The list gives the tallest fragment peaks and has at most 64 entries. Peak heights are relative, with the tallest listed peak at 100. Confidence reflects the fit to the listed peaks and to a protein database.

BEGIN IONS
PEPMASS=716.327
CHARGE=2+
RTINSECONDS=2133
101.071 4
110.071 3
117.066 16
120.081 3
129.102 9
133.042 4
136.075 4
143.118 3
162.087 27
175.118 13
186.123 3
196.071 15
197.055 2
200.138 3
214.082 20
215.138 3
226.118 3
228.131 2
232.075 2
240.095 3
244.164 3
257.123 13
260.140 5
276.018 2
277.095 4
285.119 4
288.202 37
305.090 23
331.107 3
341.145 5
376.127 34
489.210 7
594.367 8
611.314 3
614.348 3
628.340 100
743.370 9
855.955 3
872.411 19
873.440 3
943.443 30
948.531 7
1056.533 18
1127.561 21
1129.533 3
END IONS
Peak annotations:
y1 175.118
y2 288.202
y5 628.340
y6 743.370
y7 872.411
y8 943.443
y9 1056.533
y10 1127.561
b2 305.090
b3 376.127
b4 489.210
y5-NH3 611.314
a1 117.066
a2 277.095
int(PQ) 226.118
int(C(cam)A) 232.075
int(DPQ) 341.145
Imm-Q 101.071
Imm-C(cam) 133.042
Putative peptide: (cam)-SC(cam)ALAEDPQDLR
Probability: 85%
Modified residues: carbamidomethylation on the N-terminus and carbamidomethylation on C2; Molecular formula: C57H94N18O23S; Bonds covered: 8 of 11; Protein: Cell division cycle and apoptosis regulator protein 1 (Ccar1, Q8CH18)

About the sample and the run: Organism of origin: Mus musculus. The sample: material: intestinal crypt protein extract; treatment: circDmbt1 RNA probe pull-down; extract: biotin RNA probe pull-down eluate. Proteolysis: trypsin. Mass spectrometer: Q Exactive. Fragmentation method: HCD.